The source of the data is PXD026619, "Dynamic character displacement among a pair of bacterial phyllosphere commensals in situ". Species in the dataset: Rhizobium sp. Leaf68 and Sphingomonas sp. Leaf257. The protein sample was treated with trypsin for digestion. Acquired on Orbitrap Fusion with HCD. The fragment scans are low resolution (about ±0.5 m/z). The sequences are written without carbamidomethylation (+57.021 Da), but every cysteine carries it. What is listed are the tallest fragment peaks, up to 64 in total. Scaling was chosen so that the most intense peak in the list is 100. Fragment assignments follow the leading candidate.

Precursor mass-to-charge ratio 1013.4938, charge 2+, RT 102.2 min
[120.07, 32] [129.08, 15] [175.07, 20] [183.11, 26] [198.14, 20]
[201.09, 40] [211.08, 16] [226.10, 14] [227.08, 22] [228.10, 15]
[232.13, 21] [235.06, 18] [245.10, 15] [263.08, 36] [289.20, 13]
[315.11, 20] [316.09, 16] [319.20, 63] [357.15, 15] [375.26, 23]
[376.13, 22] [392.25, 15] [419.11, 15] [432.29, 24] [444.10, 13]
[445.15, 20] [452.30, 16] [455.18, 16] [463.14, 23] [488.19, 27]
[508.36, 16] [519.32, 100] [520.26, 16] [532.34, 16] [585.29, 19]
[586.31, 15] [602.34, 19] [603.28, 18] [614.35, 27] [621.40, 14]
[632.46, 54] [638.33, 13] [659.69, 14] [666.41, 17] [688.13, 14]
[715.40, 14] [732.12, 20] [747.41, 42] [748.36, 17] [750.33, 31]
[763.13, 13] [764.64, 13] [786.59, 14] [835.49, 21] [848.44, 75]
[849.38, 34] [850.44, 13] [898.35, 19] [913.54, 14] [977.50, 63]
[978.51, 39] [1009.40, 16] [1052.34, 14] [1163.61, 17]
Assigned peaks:
y(1): 175.07
y(2): 232.13
y(3): 319.20
y(4): 432.29
y(5): 519.32
y(6): 632.46
y(7): 747.41
y(8): 848.44
y(9): 977.50
y(10): 1163.61
b(2): 263.08
b(4): 463.14
b(6): 621.40
b(7): 750.33
y(6)-H2O: 614.35
b(2)-H2O: 245.10
b(4)-H2O: 445.15
a(2): 235.06
a(8): 835.49
y(5) isotope: 520.26
y(7) isotope: 748.36
y(8) isotope: 849.38
y(9) isotope: 978.51
Best hit: FDISSAELWETDISLSGR
Confidence: 99%
Could also be: n/a
Calculated monoisotopic mass: 2024.9691 Da; Precursor error: +1.9 ppm; Cleavages seen: 14 of 17; Source protein: Pyridoxamine 5'-phosphate oxidase family protein (N4G62_15160, A0ABU5LTW1); Protein positions: 118-135; Precursor neutral mass: 2024.973 Da; Order not fixed by the main ion series: F1-D2, I3-S4, S5-A6